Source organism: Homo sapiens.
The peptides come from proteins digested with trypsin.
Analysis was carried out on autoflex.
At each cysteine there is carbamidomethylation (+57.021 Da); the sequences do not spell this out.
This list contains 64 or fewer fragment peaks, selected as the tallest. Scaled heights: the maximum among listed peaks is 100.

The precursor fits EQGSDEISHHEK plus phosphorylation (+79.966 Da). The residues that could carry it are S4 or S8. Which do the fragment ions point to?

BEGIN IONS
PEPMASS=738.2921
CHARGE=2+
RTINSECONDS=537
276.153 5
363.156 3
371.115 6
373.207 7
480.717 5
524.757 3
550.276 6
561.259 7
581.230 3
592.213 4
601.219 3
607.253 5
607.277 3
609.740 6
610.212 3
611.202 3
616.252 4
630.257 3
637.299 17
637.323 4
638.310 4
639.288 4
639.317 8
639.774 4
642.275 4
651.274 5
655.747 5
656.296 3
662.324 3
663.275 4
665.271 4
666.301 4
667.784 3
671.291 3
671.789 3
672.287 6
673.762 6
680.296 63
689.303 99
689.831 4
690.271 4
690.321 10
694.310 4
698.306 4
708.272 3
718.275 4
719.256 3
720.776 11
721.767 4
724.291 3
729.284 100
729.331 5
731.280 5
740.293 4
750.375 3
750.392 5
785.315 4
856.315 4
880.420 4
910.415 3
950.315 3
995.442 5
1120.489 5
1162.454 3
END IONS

A modification at S4 accounts for y5 at 637.299 and y6 at 750.392, whereas one at S8 does not. EQGS[+79.9663]DEISHHEK, modified at S4.

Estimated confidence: 99%
What each peak is:
y2: 276.153
y4: 550.276
y9(2+): 581.230
b10-17(2+): 592.213
y10-17(2+): 601.219
y10(2+): 609.740
b11-98(2+): 616.252
y5: 637.299
y11-17(2+): 665.271
y11(2+): 673.762
p-98(2+): 689.303
p-18(2+): 729.284
y6: 750.392
y10-98: 1120.489